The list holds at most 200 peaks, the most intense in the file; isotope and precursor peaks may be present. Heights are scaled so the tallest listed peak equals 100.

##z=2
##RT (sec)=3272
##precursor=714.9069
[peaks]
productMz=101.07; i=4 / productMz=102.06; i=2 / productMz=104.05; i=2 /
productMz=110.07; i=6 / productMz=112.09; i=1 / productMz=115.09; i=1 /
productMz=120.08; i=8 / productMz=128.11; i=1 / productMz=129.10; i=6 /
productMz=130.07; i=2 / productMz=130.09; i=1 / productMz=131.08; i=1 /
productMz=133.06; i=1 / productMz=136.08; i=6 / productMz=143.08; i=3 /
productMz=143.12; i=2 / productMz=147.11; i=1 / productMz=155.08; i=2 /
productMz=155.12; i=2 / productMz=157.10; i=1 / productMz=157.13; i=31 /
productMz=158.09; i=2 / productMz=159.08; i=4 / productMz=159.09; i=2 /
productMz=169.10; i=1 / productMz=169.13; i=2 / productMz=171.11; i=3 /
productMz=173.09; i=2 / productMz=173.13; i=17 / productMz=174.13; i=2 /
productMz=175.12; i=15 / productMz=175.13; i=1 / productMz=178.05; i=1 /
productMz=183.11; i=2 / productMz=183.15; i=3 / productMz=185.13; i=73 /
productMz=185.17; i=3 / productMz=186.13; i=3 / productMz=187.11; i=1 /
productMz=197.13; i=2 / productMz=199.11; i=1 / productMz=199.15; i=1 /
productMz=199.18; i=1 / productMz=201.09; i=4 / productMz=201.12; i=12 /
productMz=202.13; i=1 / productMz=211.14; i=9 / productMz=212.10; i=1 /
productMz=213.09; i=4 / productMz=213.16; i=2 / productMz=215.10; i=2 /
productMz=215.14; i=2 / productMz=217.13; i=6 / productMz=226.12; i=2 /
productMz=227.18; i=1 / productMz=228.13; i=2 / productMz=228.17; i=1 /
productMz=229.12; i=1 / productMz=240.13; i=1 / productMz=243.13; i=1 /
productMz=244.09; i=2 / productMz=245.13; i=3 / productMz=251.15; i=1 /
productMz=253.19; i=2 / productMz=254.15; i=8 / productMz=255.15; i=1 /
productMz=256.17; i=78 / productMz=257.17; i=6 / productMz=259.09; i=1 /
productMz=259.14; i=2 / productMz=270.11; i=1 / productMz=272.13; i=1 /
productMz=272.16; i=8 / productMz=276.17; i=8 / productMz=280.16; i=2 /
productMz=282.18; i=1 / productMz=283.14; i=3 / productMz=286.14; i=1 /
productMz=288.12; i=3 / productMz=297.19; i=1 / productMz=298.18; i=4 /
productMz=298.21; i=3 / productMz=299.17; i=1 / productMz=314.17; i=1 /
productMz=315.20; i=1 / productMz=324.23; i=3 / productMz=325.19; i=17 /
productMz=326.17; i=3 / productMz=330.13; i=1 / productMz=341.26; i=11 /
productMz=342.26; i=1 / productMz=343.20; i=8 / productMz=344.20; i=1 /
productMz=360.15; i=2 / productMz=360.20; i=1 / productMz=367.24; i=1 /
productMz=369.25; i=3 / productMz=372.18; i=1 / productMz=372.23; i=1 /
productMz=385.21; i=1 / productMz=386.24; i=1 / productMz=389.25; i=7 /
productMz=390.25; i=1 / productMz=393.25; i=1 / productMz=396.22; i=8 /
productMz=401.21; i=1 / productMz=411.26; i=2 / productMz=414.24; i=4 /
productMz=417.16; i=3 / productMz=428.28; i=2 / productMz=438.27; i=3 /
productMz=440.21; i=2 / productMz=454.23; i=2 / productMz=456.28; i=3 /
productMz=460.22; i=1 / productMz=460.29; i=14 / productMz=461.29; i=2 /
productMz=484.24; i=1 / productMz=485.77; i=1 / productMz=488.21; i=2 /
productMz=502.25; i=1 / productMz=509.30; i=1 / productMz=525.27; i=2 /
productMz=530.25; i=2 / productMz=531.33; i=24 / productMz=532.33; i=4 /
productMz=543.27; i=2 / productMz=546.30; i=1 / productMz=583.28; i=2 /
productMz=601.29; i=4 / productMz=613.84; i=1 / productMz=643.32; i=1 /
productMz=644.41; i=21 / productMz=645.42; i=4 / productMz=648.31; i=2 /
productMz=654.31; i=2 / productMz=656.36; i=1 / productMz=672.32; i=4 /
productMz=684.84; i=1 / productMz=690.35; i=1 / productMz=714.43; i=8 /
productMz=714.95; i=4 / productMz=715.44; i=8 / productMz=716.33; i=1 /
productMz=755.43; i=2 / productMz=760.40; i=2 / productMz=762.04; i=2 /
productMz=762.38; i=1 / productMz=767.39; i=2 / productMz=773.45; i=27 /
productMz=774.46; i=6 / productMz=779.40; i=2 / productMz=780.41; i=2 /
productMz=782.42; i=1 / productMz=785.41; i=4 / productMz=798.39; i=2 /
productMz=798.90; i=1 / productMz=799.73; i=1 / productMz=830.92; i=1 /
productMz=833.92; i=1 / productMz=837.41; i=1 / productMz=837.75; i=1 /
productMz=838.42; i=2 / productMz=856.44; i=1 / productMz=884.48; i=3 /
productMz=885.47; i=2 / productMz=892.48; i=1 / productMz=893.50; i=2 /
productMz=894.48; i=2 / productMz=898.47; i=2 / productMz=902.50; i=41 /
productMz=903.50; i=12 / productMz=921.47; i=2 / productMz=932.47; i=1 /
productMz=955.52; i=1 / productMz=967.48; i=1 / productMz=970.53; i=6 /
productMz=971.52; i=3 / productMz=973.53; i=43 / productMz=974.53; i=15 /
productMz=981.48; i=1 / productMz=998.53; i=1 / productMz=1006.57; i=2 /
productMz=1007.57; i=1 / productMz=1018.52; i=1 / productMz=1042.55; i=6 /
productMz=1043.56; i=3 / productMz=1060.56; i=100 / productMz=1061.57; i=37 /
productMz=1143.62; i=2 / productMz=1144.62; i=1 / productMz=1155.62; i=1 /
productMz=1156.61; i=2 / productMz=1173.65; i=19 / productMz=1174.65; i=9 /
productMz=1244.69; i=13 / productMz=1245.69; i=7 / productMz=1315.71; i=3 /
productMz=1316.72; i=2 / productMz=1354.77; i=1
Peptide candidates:
1) LAALSAEEIAALTR (firm, 99%)
Molecular formula: C62H109N17O21; Theoretical neutral mass: 1427.7984 Da; Precursor error: +0.6 ppm; Bonds covered: 13 of 13; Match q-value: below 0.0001; Protein match: MarR-family transcriptional regulator (FRAAL0115, Q0RUE5); Location: 180-193; Neutral mass: 1427.799 Da; Residues the ladder does not order: none
Labelled peaks: 102.06 imm E; 112.09 imm R-NH3; 115.09 int(AA-CO); 131.08 int(SA-CO); 143.08 int(AA); 157.13 a2; 158.09 y1-NH3; 159.08 int(SA); 173.09 int(AE-CO); 173.13 int(LS-CO); 174.13 int(LS-CO)+i; 175.12 y1; 183.11 int(LS-H2O); 185.13 b2; 186.13 b2+i; 197.13 int(LT-H2O); 201.09 int(AE); 201.12 int(LS); 202.13 int(LS)+i; 215.14 int(LT); 228.17 a3; 243.13 int(EI); 254.15 int(ALS-H2O); 256.17 b3; 257.17 b3+i; 259.09 int(EE); 259.14 y2-NH3; 270.11 int(SAE-H2O); 272.16 int(ALS); 276.17 y2; 288.12 int(SAE); 314.17 int(EIA); 330.13 int(AEE); 341.26 a4; 342.26 a4+i; 343.20 int(AALS); 344.20 int(AALS)+i; 369.25 b4; 372.18 int(EEI); 372.23 y3-NH3; 385.21 int(EIAA); 389.25 y3; 390.25 y3+i; 401.21 int(LSAE); 417.16 int(SAEE); 428.28 a5; 438.27 b5-H2O; 456.28 b5; 460.29 y4; 461.29 y4+i; 509.30 b6-H2O; 531.33 y5; 532.33 y5+i; 613.84 y12-H2O²⁺; 644.41 y6; 656.36 b7; 767.39 b8-H2O; 773.45 y7; 774.46 y7+i; 785.41 b8; 884.48 y8-H2O; 885.47 y8-NH3; 902.50 y8; 903.50 y8+i; 955.52 y9-H2O; 973.53 y9; 974.53 y9+i; 1042.55 y10-H2O; 1043.56 y10-H2O+i; 1060.56 y10; 1061.57 y10+i; 1156.61 y11-NH3; 1173.65 y11; 1174.65 y11+i; 1244.69 y12; 1245.69 y12+i; 1315.71 y13; 1316.72 y13+i

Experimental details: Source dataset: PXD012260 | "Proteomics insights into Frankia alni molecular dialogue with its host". The sample under study is from Frankia alni ACN14a. Conditions of this sample: strain: ACN14a. The proteins were cleaved with trypsin. Measurements were performed with Q Exactive as the instrument.